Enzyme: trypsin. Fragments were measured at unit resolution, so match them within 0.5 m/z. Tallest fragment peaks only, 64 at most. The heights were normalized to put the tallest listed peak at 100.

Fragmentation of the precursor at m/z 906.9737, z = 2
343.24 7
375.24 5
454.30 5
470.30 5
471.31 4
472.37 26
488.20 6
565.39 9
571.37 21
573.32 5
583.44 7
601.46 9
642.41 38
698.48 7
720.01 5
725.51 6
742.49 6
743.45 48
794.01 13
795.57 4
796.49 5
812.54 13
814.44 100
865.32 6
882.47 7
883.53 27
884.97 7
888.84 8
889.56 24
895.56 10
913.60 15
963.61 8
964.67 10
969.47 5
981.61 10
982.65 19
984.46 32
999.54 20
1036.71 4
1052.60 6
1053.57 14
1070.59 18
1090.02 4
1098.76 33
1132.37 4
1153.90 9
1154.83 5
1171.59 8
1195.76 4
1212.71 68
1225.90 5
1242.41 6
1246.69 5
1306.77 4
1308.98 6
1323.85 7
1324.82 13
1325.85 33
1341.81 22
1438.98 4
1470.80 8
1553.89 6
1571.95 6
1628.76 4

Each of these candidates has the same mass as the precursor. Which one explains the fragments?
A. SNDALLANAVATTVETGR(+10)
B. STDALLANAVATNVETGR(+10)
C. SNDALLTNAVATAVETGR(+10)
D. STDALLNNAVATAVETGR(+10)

It is D, STDALLNNAVATAVETGR(+10). The b and y ions that match come to 9 for A, 16 for B, 17 for C and 25 for D.

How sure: 99%
Peak labels:
- 343.24: y(3)
- 472.37: y(4)
- 571.37: y(5)
- 642.41: y(6)
- 743.45: y(7)
- 814.44: y(8)
- 913.60: y(9)
- 984.46: y(10)
- 1098.76: y(11)
- 1212.71: y(12)
- 1325.85: y(13)
- 1438.98: y(14)
- 720.01: y(14)²⁺
- 375.24: b(4)
- 488.20: b(5)
- 601.46: b(6)
- 999.54: b(10)
- 1070.59: b(11)
- 1171.59: b(12)
- 1341.81: b(14)
- 1470.80: b(15)
- 1571.95: b(16)
- 1628.76: b(17)
- 454.30: y(4)-H2O
- 725.51: y(7)-H2O
- 796.49: y(8)-H2O
- 895.56: y(9)-H2O
- 1195.76: y(12)-NH3
- 470.30: b(5)-H2O
- 583.44: b(6)-H2O
- 698.48: b(7)-NH3
- 812.54: b(8)-NH3
- 882.47: b(9)-H2O
- 883.53: b(9)-NH3
- 981.61: b(10)-H2O
- 982.65: b(10)-NH3
- 1052.60: b(11)-H2O
- 1053.57: b(11)-NH3
- 1323.85: b(14)-H2O
- 1324.82: b(14)-NH3
- 1553.89: b(16)-H2O
- 573.32: a(6)